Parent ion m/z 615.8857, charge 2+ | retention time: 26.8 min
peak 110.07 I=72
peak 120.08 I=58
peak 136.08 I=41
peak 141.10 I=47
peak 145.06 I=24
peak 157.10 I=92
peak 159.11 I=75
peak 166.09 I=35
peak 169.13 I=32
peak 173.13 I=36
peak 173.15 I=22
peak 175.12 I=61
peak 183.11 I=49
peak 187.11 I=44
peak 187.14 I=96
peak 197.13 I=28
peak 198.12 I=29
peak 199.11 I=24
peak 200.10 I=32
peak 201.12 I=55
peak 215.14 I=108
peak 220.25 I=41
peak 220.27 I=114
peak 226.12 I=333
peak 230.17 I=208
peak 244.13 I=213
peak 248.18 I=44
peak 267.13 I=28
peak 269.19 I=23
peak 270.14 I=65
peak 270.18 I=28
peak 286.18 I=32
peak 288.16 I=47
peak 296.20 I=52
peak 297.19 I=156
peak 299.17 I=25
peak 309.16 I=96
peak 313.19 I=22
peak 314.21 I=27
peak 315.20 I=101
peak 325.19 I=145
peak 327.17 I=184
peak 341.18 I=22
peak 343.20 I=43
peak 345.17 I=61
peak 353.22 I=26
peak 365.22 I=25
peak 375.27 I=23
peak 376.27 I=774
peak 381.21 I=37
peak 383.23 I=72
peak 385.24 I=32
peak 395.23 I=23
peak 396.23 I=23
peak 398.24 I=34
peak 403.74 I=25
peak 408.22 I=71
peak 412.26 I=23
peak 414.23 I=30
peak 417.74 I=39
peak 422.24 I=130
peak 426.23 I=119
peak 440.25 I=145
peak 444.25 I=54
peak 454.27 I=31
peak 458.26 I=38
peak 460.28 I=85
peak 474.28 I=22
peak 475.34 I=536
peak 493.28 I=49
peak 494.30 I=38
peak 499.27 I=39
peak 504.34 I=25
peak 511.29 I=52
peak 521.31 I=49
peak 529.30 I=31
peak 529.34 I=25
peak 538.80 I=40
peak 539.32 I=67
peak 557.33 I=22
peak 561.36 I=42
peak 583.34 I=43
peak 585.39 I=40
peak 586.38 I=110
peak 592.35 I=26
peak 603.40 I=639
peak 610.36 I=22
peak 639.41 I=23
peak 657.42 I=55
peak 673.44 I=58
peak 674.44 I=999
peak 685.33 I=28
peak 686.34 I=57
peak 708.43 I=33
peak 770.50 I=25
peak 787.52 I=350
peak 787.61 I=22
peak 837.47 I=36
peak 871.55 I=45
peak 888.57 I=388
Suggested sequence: VGSVTLAQVK[+229.1629]
Estimated confidence: secure
Runners-up: none
Modified residues: a TMT 6/10/11-plex tag on K10 | Molecular formula: C52[13C]4H100N13[15N]O16 | Monoisotopic mass: 1229.7546 Da | Mass error: +1.8 ppm | Protein: Large ribosomal subunit protein uL11 (rplK, A0A6P1ZJY9) | Protein positions: 97-106 | Measured neutral mass: 1229.757 Da | Stretches of unproven order: V1-G2
Peak identities: int GS 145.06, b2 157.10, int SV-CO 159.11, int VT-CO 173.13, int VT-H2O 183.11, int SV 187.11, int TL-CO 187.14, int TL-H2O 197.13, int AQ 200.10, int VT 201.12, int TL 215.14, b3-H2O 226.12, cleaved tag 230.17, b3 244.13, int SVT-H2O 270.14, int TLA 286.18, int SVT 288.16, int VTL-H2O 296.20, int AQV 299.17, int LAQ 313.19, int VTL 314.21, a4 315.20, b4-H2O 325.19, b4 343.20, int GSVT 345.17, y1 376.27, int VTLA 385.24, int LAQV 412.26, int TLAQ 414.23, b5-H2O 426.23, b5 444.25, y2 475.34, a6 529.34, b6-H2O 539.32, b6 557.33, y3-H2O 585.39, y3-NH3 586.38, y3 603.40, b7-H2O 610.36, y4-NH3 657.42, y4 674.44, y5-NH3 770.50, y5 787.52, y6-NH3 871.55, y6 888.57

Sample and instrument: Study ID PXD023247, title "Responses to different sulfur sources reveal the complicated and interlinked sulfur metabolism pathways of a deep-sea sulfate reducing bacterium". The sample was sourced from Oceanidesulfovibrio marinus. The sample: run type: fraction series; strain: CS1; material: cells. Digestion enzyme: trypsin. For these measurements the instrument was Q Exactive Plus and fragmentation was done by HCD.